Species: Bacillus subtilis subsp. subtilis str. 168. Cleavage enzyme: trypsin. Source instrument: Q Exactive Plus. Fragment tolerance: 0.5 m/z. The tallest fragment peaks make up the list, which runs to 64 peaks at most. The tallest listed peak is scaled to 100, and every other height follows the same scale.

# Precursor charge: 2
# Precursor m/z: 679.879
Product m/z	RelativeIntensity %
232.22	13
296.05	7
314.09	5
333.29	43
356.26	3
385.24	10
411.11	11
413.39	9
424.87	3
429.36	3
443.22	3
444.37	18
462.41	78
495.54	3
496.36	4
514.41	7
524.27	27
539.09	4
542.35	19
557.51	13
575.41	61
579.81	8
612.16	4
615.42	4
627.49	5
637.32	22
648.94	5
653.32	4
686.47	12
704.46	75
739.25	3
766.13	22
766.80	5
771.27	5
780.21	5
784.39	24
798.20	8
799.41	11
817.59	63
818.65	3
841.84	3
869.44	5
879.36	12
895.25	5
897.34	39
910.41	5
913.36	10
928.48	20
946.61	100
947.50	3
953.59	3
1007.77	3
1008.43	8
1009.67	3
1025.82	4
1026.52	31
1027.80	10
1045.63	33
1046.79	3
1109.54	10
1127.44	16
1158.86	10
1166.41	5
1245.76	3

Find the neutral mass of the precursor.
M = (m/z − 1.00728) × 2 = 1357.743 Da.

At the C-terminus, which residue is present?
The residue is arginine (R).

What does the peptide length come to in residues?
12 amino acid residues.

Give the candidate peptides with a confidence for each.
LSLVELELETGR
Conf.: 99%

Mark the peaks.
y2 +GR 232.22
y3 +T 333.29
y4 +E 462.41
y5 +L 575.41
y6 +E 704.46
y7 +L 817.59
y8 +E 946.61
y9 +V 1045.63
y10 +L 1158.86
y10++ 579.81
y11 +S 1245.76
b3 +LSL 314.09
b4 +V 413.39
b5 +E 542.35
b7 +LE 784.39
b8 +L 897.34
b9 +E 1026.52
y4-H2O 444.37
y5-H2O 557.51
y6-H2O 686.47
y7-H2O 799.41
y8-H2O 928.48
b5-H2O 524.27
b6-H2O 637.32
b10-H2O 1109.54
a4 385.24
a6 627.49
y7 13C 818.65
y8 13C 947.50
y9 13C 1046.79

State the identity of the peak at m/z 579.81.
At m/z 579.81 the ion is y10++, which denotes the last 10 residues (LVELELETGR), charge 2+.

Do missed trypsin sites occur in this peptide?
No missed cleavages.

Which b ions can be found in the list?
b3, b4, b5, b7, b8 and b9.

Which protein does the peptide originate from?
Uncharacterized RNA pseudouridine synthase YhcT (yhcT, P54604), residues 223 to 234.